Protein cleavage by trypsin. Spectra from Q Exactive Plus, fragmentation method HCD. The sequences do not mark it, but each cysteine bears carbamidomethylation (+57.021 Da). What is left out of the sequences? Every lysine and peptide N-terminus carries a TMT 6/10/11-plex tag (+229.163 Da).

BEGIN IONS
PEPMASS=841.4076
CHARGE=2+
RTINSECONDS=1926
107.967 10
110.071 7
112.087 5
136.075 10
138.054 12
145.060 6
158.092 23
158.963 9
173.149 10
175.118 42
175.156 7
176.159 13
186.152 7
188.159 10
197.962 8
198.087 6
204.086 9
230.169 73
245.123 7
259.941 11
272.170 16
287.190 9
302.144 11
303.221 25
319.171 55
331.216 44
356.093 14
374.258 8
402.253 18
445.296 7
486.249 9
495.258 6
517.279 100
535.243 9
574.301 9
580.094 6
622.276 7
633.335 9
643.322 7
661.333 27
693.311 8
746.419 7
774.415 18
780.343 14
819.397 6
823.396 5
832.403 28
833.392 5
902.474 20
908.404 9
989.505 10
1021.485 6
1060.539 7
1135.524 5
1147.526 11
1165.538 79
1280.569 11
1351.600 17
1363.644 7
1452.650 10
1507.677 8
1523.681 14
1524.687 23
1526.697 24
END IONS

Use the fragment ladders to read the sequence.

Given a precursor m/z of 841.4076 and a charge of 2+, the neutral mass equals 1680.801 Da.

y ions read from the C-terminal end; the starting point is water plus a proton (19.018):
y1 175.118: +156.100 = R
y3 319.171: +144.053 = tentatively G + S, order unknown
y5 535.243: +216.072 = tentatively D + T, or E + S, order unknown
y6 622.276: +87.033 = S
y7 693.311: +71.035 = A
y8 780.343: +87.032 = S
y9 908.404: +128.061 = Q
y10 1021.485: +113.081 = L/I
y12 1165.538: +144.053 = tentatively G + S, order unknown
y13 1280.569: +115.031 = D
y14 1351.600: +71.031 = A
Whole peptide (MH+) minus the last y ion: 330.21 = T with the terminal +229.16

b series, read from the N-terminus, beginning at a proton (1.007):
b1 331.216: +330.209 = T with the terminal +229.16
b2 402.253: +71.037 = A
b3 517.279: +115.026 = D
b4 574.301: +57.022 = G
b5 661.333: +87.032 = S
b6 774.415: +113.082 = L/I
b7 902.474: +128.059 = Q
b8 989.505: +87.031 = S
b9 1060.539: +71.034 = A
b? 1363.644: +303.105 = an unassigned stretch
Last b ion to whole peptide (MH+, less water): 300.15 = an unassigned stretch

These steps get as far as TADGSLQSAS{216.072}{144.053}R, leaving the gaps open. Mass does not tell L from I, so L stands for either.

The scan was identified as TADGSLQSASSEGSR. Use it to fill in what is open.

The gap of 216.072 is SE, calculated 216.075.
The gap of 144.053 is GS, calculated 144.053.
Total: 1680.812 Da calculated, 1680.801 Da from the precursor.

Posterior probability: 99%
Peak annotations: 517.279 b3, 1165.538 y12, 230.169 cleaved tag, 319.171 y3, 331.216 b1, 175.118 y1, 832.403 p-18^2, 661.333 b5, 303.221 a1, 158.092 y1-17, 902.474 b7, 774.415 b6, 402.253 b2, 1351.600 y14, 780.343 y8, 302.144 y3-17, 1147.526 y12-18, 1280.569 y13, 989.505 b8, 633.335 a5, 574.301 b4, 908.404 y9, 535.243 y5, 693.311 y7, 374.258 a2, 245.123 y2-17, 622.276 y6, 643.322 b5-18, 1363.644 b12, 1060.539 b9, 746.419 a6, 145.060 int. GS, 1021.485 y10, 112.087 Imm-R-17